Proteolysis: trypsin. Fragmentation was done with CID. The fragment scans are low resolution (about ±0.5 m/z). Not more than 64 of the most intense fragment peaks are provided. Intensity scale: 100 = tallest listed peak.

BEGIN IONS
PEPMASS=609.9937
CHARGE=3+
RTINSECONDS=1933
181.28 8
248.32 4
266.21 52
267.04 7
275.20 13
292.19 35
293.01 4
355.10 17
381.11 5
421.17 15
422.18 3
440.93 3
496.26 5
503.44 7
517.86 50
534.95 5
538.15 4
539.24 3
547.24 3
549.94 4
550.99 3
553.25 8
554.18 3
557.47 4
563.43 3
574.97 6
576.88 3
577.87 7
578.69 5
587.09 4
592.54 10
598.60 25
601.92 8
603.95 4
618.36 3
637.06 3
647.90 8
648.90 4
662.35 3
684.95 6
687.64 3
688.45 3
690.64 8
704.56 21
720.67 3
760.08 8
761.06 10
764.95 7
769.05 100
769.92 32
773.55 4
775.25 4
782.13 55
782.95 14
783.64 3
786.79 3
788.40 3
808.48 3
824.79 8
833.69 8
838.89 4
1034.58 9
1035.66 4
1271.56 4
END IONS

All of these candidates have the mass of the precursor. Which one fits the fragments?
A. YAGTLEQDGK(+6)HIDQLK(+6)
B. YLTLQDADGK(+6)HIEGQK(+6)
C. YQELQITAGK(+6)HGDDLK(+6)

C, namely YQELQITAGK(+6)HGDDLK(+6). The matched b and y ions number 8 for A, 1 for B and 17 for C.

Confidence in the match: 99%
Fragment ions: {"266.21": "y2 +LK(+6)", "496.26": "y4 +DD", "553.25": "y5 +G", "647.90": "y12²⁺", "704.56": "y13²⁺ +L", "769.05": "y14²⁺ +E", "292.19": "b2 +YQ", "421.17": "b3 +E", "662.35": "b5 +LQ", "782.13": "b14²⁺", "248.32": "y2-H2O", "275.20": "b2-NH3", "422.18": "b3 13C", "554.18": "y5 13C"}